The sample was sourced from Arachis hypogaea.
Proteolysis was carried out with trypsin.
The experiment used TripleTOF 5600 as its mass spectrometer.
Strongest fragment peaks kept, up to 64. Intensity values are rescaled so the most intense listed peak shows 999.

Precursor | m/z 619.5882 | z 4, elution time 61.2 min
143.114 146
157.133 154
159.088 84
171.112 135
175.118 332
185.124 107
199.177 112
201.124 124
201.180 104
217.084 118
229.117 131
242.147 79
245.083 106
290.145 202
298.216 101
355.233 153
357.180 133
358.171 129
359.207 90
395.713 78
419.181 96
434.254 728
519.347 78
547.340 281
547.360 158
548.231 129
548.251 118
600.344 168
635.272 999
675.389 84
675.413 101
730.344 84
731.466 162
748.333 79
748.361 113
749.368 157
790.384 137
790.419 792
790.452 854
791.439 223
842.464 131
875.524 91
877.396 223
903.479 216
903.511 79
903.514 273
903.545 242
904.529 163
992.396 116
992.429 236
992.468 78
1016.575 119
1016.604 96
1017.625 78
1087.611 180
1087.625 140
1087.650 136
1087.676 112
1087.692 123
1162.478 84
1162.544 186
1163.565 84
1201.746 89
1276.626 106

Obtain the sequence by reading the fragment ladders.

The precursor sits at m/z 619.5882 with charge 4+, so the neutral mass is 2474.324 Da.

Starting from water plus a proton (19.018), the y series reads from the C-terminus:
y1 175.118: +156.100 = R
y2 290.145: +115.027 = D
y3 419.181: +129.036 = E
y4 548.231: +129.050 = E
y5 635.272: +87.041 = S
y7 877.396: +242.124 = possibly E + L/I
y8 992.429: +115.033 = D
y10 1162.544: +170.115 = possibly A + V, or G + L/I
Delta mass, final y ion to intact peptide (MH+): 1312.79 = a stretch of undetermined residues

b series, read from the N-terminus, starting from a proton (1.007):
b1 434.254: +433.247 = E with the terminal +304.21
b2 547.340: +113.086 = L/I
b3 675.389: +128.049 = Q
b4 790.419: +115.030 = D
b5 903.511: +113.092 = L/I
b6 1016.604: +113.093 = L/I
b7 1087.625: +71.021 = A

Across the two ladders, b 1087.625 to the complement of y 1162.544: 226.17 = maybe L/I + L/I

That gives [iTRAQ8plex]-ELQDLLA{226.17}{170.115}D{242.124}SEEDR; these steps do not settle the rest. L stands for leucine or isoleucine, which have the same mass.

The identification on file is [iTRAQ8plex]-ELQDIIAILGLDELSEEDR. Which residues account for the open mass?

IL accounts for the 226.17 gap (calc. 226.168).
GL accounts for the 170.115 gap (calc. 170.106).
EL accounts for the 242.124 gap (calc. 242.127).
Total: 2474.306 Da calculated, 2474.324 Da from the precursor.

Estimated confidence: 0.99
Peak identities: 635.27 [y5]; 790.42 [b4]; 434.25 [b1]; 175.12 [y1]; 547.34 [b2]; 992.43 [y8]; 877.40 [y7]; 290.15 [y2]; 1162.54 [y10]; 355.23 [internal AILG]; 1087.63 [b7]; 171.11 [internal LG]; 229.12 [internal DI]; 548.23 [y4]; 201.12 [internal LS]; 1016.60 [b6]; 419.18 [y3]; 675.39 [b3]; 730.34 [y6-H2O]; 903.51 [b5]; 748.33 [y6]; 519.35 [a2]